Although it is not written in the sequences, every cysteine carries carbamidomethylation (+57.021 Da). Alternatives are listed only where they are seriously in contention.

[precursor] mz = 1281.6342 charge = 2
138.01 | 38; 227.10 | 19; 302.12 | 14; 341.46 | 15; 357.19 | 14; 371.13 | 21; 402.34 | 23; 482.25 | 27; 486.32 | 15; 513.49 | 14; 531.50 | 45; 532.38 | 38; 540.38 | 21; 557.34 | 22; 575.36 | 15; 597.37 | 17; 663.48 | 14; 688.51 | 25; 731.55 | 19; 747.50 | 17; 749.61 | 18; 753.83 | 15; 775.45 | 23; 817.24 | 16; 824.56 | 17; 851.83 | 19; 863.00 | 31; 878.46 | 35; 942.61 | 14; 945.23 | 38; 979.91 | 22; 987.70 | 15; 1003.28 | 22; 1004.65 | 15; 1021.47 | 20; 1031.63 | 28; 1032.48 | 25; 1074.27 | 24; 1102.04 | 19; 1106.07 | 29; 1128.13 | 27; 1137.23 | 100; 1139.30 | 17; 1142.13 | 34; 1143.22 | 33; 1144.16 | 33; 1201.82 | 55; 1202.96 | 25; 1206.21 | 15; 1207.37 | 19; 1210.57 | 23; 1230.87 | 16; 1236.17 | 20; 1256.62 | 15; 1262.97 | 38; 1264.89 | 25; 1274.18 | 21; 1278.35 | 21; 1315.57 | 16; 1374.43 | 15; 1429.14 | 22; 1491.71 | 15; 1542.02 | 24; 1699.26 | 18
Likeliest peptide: ASMPGMMDTVLNLGLNDATVEALAK
Confidence in the match: 90%
PTMs: none | Formula: C108H184N28O37S3 | Monoisotopic mass: 2561.2539 Da | Error: -0.0 ppm | Measured neutral mass: 2561.254 Da
Peak annotations:
1137.23,y22(2+)
1201.82,y12
531.50,y5
1031.63,y10
1202.96,y12 isotope
688.51,b7-H2O
1542.02,y15
402.34,y4
557.34,b6-H2O
1021.47,b10
731.55,y7
575.36,b6
513.49,y5-H2O

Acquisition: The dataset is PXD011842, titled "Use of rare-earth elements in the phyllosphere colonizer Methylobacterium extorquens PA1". This sample is of Methylorubrum extorquens PA1 origin. Sample details: strain: PA1; material: bacterial cells. The proteins underwent trypsin digestion. Which instrument and fragmentation? Orbitrap Fusion and HCD. Fragment masses are of low resolution, good to about 0.5 m/z.